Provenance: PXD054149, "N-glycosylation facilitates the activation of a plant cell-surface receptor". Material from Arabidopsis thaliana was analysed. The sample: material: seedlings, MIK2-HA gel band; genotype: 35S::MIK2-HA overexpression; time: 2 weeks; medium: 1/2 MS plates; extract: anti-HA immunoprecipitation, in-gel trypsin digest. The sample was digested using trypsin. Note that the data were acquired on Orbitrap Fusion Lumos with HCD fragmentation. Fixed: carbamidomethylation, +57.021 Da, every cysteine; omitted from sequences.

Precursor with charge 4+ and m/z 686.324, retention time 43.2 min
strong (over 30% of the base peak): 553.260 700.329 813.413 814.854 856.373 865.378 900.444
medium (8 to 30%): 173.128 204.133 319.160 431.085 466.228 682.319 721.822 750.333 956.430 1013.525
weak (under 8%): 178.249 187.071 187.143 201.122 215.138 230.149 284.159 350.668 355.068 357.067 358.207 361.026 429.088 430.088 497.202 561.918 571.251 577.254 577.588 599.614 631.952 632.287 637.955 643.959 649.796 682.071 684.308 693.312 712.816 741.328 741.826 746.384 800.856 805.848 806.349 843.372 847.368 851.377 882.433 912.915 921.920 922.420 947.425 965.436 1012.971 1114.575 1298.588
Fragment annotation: y6 at 700.33, y8 at 900.44, b15 2+ at 814.85, b16-H2O 2+ at 856.37, y5 at 553.26, b16 2+ at 865.38, y7 at 813.41, b18-H2O 2+ at 956.43, b14 2+ at 750.33, y4 at 466.23, y2 at 204.13, internal LS-CO at 173.13, y9 at 1013.53, b13 2+ at 721.82, y3 at 319.16, y6-H2O at 682.32, b18 2+ at 965.44, b2 at 230.15, b16 3+ isotope at 577.59, b17 2+ isotope at 922.42, b17 2+ at 921.92, b18 3+ at 643.96, b15-H2O 2+ isotope at 806.35, internal LS at 201.12, b16 3+ at 577.25, y8-H2O at 882.43, b12 2+ at 693.31, internal TL-CO at 187.14, b13-H2O 2+ at 712.82, b15-H2O 2+ at 805.85, b17-H2O 2+ at 912.92, b11 2+ at 649.80, y6 2+ at 350.67, y10 at 1114.58, internal EEHT at 497.20, b11 at 1298.59, precursor-NH3 4+ at 682.07, b3 at 358.21, b14-NH3 2+ at 741.83, internal GE at 187.07, b14-H2O 2+ at 741.33, b19-H2O 2+ at 1012.97, b12-H2O 2+ at 684.31, internal TL at 215.14
Potential peptides:
1) TKQIEEHTDSESGGETLSIFSFDGK (confidence 0.99)
Modifications: none
Theoretical neutral mass: 2741.2668 Da
Share of listed intensity explained: 87%
Bond coverage: 15 of 24
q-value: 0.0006
Neutral mass: 2741.267 Da